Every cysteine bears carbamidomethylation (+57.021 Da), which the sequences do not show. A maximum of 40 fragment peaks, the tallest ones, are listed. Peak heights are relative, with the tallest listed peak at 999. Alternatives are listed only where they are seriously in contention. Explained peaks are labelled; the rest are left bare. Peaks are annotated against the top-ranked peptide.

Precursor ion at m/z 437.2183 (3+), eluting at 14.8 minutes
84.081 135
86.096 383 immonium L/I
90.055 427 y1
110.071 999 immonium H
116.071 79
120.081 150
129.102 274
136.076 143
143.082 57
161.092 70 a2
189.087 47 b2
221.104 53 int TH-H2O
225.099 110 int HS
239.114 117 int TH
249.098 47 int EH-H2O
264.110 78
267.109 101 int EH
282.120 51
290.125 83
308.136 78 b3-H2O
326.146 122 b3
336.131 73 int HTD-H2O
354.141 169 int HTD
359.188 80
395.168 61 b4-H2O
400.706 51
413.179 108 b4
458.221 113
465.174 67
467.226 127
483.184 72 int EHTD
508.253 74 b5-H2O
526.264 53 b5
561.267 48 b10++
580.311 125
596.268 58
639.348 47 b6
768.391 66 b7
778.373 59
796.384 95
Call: STHSLLEHTDVA
Certainty: confident, 99%
Modifications: none
Elemental formula: C55H88N16O21
Mass error: +1.6 ppm
Bonds covered: 8 of 11
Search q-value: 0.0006
Measured neutral mass: 1308.633 Da
Order not fixed by the main ion series: S1-T2, H8-D10

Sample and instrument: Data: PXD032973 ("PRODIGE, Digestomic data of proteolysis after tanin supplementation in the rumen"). Species: Medicago x varia. No protease step here; the peptides were measured undigested.